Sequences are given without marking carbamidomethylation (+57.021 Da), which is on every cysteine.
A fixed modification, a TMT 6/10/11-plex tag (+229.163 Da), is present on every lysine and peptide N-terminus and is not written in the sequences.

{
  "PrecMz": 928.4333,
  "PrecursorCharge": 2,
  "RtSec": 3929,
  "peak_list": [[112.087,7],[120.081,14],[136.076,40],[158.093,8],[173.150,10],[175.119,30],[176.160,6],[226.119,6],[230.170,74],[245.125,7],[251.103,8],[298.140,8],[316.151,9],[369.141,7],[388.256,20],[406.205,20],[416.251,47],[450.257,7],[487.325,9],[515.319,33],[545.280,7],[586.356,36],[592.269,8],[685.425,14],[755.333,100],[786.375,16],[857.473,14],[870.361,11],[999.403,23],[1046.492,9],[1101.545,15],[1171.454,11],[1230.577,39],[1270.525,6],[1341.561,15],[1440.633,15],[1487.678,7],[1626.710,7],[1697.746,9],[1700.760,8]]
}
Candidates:
#1 WVAVGDEN[Deamidated]YGEGSSR (99%)
Modified residues: deamidation on N8
Mass error: -3.6 ppm
Share of listed intensity explained: 76%
Backbone bonds with an ion: 10 of 14
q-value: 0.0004
Protein: Aconitate hydratase, mitochondrial (mAcon1, Q9VIE8)
Location: 665-679
Protein's organism: Drosophila melanogaster
Precursor neutral mass: 1854.852 Da
Peak annotations: 112.09 (imm R-NH3) | 136.08 (imm Y) | 158.09 (y1-NH3) | 175.12 (y1) | 230.17 (intact tag) | 245.13 (y2-NH3) | 388.26 (a1) | 406.21 (y4) | 416.25 (b1) | 487.33 (a2) | 515.32 (b2) | 586.36 (b3) | 592.27 (y6) | 685.43 (b4) | 755.33 (y7) | 857.47 (b6) | 870.36 (y8) | 999.40 (y9) | 1101.55 (b8) | 1171.45 (y11) | 1270.53 (y12) | 1341.56 (y13) | 1440.63 (y14)

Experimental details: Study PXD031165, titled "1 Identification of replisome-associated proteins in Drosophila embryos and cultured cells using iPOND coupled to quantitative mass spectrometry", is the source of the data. Material from Drosophila melanogaster was analysed. The digesting enzyme was trypsin. Fragment ions were generated by HCD.